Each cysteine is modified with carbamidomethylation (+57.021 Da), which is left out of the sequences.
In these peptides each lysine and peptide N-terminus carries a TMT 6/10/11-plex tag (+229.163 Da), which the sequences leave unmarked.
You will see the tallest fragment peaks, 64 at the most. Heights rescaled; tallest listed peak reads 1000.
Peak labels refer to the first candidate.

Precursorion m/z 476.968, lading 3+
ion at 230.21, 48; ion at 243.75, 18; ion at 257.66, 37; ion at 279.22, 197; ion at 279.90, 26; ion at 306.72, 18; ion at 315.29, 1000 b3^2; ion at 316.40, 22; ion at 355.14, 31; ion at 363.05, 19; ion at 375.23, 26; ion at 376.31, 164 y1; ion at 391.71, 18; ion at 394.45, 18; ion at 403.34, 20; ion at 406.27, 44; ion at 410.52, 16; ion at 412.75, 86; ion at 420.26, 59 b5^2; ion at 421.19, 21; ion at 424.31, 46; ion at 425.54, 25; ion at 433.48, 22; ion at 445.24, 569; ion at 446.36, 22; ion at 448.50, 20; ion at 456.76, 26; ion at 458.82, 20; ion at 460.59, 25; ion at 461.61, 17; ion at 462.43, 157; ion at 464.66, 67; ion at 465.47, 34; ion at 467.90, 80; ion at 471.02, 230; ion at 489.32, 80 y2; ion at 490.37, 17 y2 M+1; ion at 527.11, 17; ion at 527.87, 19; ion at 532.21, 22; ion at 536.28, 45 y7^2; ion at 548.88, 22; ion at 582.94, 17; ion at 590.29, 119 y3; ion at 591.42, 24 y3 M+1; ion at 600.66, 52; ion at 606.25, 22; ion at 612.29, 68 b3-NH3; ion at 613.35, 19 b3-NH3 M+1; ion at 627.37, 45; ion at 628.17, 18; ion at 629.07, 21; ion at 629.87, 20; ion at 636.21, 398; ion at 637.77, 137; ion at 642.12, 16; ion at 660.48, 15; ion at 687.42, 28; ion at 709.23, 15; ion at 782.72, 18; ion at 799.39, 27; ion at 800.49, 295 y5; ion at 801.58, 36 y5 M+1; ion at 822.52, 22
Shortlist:
* QRDPLTLK (98%)
Mods: only the fixed ones | Formula: C58[13C]8H115N15[15N]2O17 | Bond coverage: 5 of 7 | From protein: Transmembrane protein 231 (PAPYR_1849, A0ABQ8UVF8) | Order not fixed by the main ion series: R2-D3, P4-L5

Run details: The sample was obtained from Paratrimastix pyriformis. Experimental condition: material: cells; tmt channels: differential centrifugation subcellular fractions (LOPIT). The protease here was trypsin. Spectra from Orbitrap Fusion, fragmentation method CID. Expect fragment mass errors of up to 0.5 m/z.